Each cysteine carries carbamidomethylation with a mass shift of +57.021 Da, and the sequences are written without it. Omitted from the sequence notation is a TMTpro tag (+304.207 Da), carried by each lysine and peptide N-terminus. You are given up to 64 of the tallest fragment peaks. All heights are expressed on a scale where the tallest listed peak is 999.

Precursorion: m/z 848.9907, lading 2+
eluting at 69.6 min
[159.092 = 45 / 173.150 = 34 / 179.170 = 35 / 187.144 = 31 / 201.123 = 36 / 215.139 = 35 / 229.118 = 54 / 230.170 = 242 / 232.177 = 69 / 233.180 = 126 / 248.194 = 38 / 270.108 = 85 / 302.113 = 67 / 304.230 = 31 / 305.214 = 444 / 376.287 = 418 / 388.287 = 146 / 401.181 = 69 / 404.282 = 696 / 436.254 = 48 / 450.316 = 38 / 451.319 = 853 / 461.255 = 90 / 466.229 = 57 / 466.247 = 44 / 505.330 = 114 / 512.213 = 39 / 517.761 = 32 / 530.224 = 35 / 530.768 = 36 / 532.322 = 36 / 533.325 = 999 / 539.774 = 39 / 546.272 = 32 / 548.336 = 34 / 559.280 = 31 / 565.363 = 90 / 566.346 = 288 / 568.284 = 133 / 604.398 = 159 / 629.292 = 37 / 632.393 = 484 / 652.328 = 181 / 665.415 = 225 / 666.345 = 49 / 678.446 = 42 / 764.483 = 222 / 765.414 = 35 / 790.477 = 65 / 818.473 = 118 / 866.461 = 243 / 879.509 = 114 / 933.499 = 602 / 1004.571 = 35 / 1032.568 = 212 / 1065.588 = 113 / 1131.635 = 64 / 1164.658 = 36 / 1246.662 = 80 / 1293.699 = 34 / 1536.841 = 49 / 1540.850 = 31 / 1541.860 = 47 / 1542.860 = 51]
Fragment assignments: b2 = 533.33, y1 = 451.32, b1 = 404.28, b5 = 933.50, b3 = 632.39, intact tag = 305.21, a1 = 376.29, y2 = 566.35, y3 = 665.42, y4 = 764.48, b6 = 1032.57, a3 = 604.40, b4 = 818.47, y5 = 879.51, a2 = 505.33, y6 = 1065.59, b8 = 1246.66, int. VWD = 401.18, int. WD = 302.11, a4 = 790.48, b7 = 1131.64, int. EV = 229.12, immonium W = 159.09, int. EV-CO = 201.12, y7 = 1164.66, a6 = 1004.57, int. EVWD = 530.22, y2-H2O = 548.34, y8 = 1293.70
Potential peptides: {"VEVWDVVDK": 0.99}
Modified residues: only the fixed ones; Theoretical neutral mass: 1695.9693 Da; Backbone bonds with an ion: 8 of 8; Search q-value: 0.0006; Protein match: Rab-like protein 6 (Rabl6, A6JT87); Stretches of unproven order: none

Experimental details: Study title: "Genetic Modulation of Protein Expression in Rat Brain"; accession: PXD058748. The sample under study is from Rattus norvegicus. Recorded for this sample: material: whole brain. Peptides were produced with trypsin as the protease. The spectra come from Orbitrap Fusion, and fragmentation was by HCD.